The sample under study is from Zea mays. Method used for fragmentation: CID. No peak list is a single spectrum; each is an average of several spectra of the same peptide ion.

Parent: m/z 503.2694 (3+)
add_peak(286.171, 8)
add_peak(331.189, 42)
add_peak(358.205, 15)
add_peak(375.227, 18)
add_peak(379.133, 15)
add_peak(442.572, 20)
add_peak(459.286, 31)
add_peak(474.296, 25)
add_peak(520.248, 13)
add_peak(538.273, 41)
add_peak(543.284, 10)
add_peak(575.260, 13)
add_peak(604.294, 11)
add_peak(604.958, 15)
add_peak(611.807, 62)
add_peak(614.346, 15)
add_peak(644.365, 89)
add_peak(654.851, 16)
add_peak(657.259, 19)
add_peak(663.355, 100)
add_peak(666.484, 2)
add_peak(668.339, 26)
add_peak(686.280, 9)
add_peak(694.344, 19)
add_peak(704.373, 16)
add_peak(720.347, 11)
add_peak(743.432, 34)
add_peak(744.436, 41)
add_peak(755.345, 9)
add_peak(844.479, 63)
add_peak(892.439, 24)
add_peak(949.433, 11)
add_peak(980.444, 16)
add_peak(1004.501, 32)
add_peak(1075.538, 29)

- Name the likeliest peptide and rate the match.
    TALFAC(cam)TVGQKPSK: 99%

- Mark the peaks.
  331.189 [y3], 459.286 [y4], 644.365 [y6], 743.432 [y7], 844.479 [y8], 1004.501 [y9], 1075.538 [y10], 538.273 [y10++], 611.807 [y11++], 668.339 [y12++], 286.171 [b3], 379.133 [FAC(cam) internal]